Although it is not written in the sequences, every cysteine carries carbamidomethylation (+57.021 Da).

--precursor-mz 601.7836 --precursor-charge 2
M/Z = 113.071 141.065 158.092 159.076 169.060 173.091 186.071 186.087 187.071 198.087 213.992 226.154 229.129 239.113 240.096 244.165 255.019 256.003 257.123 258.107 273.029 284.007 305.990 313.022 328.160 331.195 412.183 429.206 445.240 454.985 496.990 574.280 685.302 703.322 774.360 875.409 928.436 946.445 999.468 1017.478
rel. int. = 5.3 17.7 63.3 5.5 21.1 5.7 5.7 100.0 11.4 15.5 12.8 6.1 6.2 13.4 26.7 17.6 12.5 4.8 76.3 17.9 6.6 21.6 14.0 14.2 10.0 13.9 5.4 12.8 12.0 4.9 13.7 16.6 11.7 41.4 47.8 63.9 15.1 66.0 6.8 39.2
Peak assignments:
a2 158.092
b2-NH3 169.060
int AT 173.091
b2 186.087
y2-H2O 226.154
a3 229.129
b3-H2O 239.113
b3-NH3 240.096
y2 244.165
b3 257.123
b4 328.160
y3 331.195
b5-NH3 412.183
b5 429.206
y4 445.240
y5 574.280
y6 703.322
y7 774.360
y8 875.409
y9-H2O 928.436
y9 946.445
y10-H2O 999.468
y10 1017.478
Best candidate: NAAATAEENSPK - near certain, 99%
PTMs: none; Molecular formula: C48H79N15O21; Calculated monoisotopic mass: 1201.5575 Da; Explained intensity: 78%; Protein match: Porphobilinogen deaminase (HMBS, P08397); Species: Homo sapiens; Observed mass: 1201.553 Da

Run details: Organism(s): Homo sapiens. Peptide fragmentation: HCD.